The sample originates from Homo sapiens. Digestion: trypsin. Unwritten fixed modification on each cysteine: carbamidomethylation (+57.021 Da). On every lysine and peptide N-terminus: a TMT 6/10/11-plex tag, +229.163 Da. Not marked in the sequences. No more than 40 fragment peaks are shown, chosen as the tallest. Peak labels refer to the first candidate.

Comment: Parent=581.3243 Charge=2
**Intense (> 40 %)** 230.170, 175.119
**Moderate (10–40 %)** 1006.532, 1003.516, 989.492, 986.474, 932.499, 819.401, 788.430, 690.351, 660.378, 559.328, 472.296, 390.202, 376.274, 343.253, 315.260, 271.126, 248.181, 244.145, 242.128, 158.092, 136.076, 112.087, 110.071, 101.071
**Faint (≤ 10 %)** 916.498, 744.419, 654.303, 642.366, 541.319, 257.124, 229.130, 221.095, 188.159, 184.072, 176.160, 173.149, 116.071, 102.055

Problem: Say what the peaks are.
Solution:
  175.119 y1
  690.351 y6
  819.401 y7
  343.253 b1
  472.296 b2
  559.328 b3
  660.378 b4
  788.430 b5
  916.498 b6
  158.092 y1-NH3
  229.130 y2-NH3
  541.319 b3-H2O
  642.366 b4-H2O
  315.260 a1
  101.071 imm Q
  102.055 imm E
  112.087 imm R-NH3
  230.170 cleaved tag

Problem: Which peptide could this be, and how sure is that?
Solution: IESTQQAR
Assignment confidence: near certain, 99%

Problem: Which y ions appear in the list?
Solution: y1, y6 and y7.

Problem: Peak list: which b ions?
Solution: b1, b2, b3, b4, b5 and b6.

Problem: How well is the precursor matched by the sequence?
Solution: We calculate m/z 581.3249, so the error is -1.0 ppm.